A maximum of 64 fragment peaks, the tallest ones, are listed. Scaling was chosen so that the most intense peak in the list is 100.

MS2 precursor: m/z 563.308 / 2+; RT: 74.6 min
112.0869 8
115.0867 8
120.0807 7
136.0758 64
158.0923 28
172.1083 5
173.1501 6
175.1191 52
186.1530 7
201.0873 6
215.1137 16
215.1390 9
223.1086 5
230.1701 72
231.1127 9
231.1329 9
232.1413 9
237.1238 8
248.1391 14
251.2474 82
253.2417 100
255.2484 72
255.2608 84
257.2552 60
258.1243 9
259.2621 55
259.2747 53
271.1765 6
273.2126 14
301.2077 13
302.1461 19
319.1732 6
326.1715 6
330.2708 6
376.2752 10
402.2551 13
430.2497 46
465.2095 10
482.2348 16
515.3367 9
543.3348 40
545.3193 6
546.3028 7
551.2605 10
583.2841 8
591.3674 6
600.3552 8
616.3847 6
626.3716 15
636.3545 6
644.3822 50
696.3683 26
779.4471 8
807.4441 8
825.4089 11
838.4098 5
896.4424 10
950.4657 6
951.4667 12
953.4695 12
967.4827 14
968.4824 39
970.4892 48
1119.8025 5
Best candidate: (+229.16)-AELTYSGR
Confidence in the match: near certain, 99%
PTMs: a TMT 6/10/11-plex tag on the N-terminus
Formula: C46[13C]4H81N12[15N]O16
Calculated monoisotopic mass: 1124.6029 Da
Bonds covered: 7 of 7
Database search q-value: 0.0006
What each peak is:
112.0869 8 R-NH3 immonium
115.0867 8 ?
120.0807 7 ?
136.0758 64 Y immonium
158.0923 28 y1-NH3
172.1083 5 ?
173.1501 6 ?
175.1191 52 y1
186.1530 7 ?
201.0873 6 ?
215.1137 16 y2-NH3
215.1390 9 ?
223.1086 5 ?
230.1701 72 whole tag
231.1127 9 ?
231.1329 9 ?
232.1413 9 y2
237.1238 8 ?
248.1391 14 ?
251.2474 82 ?
253.2417 100 ?
255.2484 72 ?
255.2608 84 ?
257.2552 60 ?
258.1243 9 ?
259.2621 55 ?
259.2747 53 ?
271.1765 6 ?
273.2126 14 a1
301.2077 13 b1
302.1461 19 y3-NH3
319.1732 6 y3
326.1715 6 ?
330.2708 6 ?
376.2752 10 ?
402.2551 13 a2
430.2497 46 b2
465.2095 10 y4-NH3
482.2348 16 y4
515.3367 9 a3
543.3348 40 b3
545.3193 6 ?
546.3028 7 ?
551.2605 10 ?
583.2841 8 y5
591.3674 6 ?
600.3552 8 ?
616.3847 6 a4
626.3716 15 b4-H2O
636.3545 6 ?
644.3822 50 b4
696.3683 26 y6
779.4471 8 a5
807.4441 8 b5
825.4089 11 y7
838.4098 5 ?
896.4424 10 ?
950.4657 6 ?
951.4667 12 ?
953.4695 12 ?
967.4827 14 ?
968.4824 39 ?
970.4892 48 ?
1119.8025 5 ?

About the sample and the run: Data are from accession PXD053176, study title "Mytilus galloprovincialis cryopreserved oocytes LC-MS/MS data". Source species: Mytilus galloprovincialis. Conditions of this sample: material: oocytes; multiplexed conditions: seawater control, DMSO 1.5 M, ethylene glycol 1.5 M, each cryoprotectant with flash freezing or monitored slow freezing; fraction: 2. Enzymatic digestion was performed using trypsin. Which instrument? LTQ Orbitrap Elite.